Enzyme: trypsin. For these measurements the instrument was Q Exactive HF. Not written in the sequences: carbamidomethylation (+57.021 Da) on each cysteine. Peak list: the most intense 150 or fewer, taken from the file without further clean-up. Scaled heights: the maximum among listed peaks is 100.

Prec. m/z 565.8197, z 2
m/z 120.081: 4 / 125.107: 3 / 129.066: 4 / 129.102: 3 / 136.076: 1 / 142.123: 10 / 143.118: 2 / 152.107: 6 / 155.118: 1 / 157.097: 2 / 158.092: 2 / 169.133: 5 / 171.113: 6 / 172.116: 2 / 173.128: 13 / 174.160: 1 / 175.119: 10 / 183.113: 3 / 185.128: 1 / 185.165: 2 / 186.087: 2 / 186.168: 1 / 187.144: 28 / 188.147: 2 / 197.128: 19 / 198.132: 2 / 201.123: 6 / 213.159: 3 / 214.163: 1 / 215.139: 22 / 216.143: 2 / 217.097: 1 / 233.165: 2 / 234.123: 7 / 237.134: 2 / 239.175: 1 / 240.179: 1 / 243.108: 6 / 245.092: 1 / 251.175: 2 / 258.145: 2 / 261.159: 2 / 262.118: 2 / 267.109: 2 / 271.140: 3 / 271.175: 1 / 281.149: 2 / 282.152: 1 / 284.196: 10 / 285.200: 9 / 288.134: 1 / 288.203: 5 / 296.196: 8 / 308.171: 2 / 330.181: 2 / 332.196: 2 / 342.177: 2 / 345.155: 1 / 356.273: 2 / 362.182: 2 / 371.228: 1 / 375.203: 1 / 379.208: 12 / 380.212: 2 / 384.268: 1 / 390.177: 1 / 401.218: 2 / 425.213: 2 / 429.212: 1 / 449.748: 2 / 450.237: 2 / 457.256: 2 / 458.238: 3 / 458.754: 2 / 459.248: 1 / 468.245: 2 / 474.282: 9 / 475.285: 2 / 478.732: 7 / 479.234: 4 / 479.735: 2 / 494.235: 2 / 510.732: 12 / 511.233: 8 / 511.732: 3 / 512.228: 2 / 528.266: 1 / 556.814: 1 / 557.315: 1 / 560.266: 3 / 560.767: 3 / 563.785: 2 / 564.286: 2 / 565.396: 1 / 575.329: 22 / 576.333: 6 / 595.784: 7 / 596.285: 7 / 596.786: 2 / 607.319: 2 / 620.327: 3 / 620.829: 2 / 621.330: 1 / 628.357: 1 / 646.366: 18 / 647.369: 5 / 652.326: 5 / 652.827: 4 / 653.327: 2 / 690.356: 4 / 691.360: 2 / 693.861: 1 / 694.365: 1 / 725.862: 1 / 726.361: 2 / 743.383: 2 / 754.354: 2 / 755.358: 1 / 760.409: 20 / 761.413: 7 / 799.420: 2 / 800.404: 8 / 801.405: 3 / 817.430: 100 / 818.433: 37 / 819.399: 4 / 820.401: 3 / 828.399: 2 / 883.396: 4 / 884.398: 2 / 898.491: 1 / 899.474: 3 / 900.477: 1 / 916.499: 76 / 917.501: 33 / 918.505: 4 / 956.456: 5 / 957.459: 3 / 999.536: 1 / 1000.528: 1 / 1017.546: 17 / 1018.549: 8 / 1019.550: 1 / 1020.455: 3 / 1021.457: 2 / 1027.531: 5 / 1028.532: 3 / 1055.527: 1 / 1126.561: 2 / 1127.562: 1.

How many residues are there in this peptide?
10 residues long.

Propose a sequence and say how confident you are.
* LTVGNATWLR (prob. 99%)

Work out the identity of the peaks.
y1 = 175.119; y2 = 288.203; y3 = 474.282; y4 = 575.329; y5 = 646.366; y6 = 760.409; y7 = 817.430; y8 = 916.499; y8²⁺ = 458.754; y9 = 1017.546; b2 = 215.139; b4 = 371.228; y1-NH3 = 158.092; y2-NH3 = 271.175; y3-NH3 = 457.256; y4-H2O = 557.315; y5-H2O = 628.357; y6-NH3 = 743.383; y7-H2O = 799.420; y7-NH3 = 800.404; y8-H2O = 898.491; y8-NH3 = 899.474; y8-H2O²⁺ = 449.748; y8-NH3²⁺ = 450.237; y9-H2O = 999.536; b2-H2O = 197.128; b3-H2O = 296.196; b5-NH3 = 468.245; a2 = 187.144; precursor-H2O²⁺ = 556.814; int(VG-CO) = 129.102; int(VG) = 157.097; int(TV-CO) = 173.128; int(TV-H2O) = 183.113; int(NA) = 186.087; int(TV) = 201.123; int(GNA) = 243.108; int(TVG) = 258.145; int(VGN) = 271.140; int(TW) = 288.134; int(VGNA) = 342.177; int(TWL) = 401.218; a2 13C = 188.147; b2-H2O 13C = 198.132; b2 13C = 216.143; y3 13C = 475.285; y4 13C = 576.333; y5 13C = 647.369; y6 13C = 761.413; y7-NH3 13C = 801.405; y7 13C = 818.433; y8-NH3 13C = 900.477; y8 13C = 917.501; y8 13C2 = 918.505; y9 13C = 1018.549; y9 13C2 = 1019.550

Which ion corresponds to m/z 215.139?
m/z 215.139 is due to b2, that is, the first 2 residues (LT), charge 1+.

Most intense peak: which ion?
The signal at m/z 817.430 is annotated y7: the last 7 residues (GNATWLR), charge 1+.

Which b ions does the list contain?
b2 and b4.

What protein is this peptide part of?
Cell wall hydrolase (NAB2_3456, A0AAW3RB42, Lactiplantibacillus plantarum), residues 453 to 462 (not unique: other genes encoding it, 3).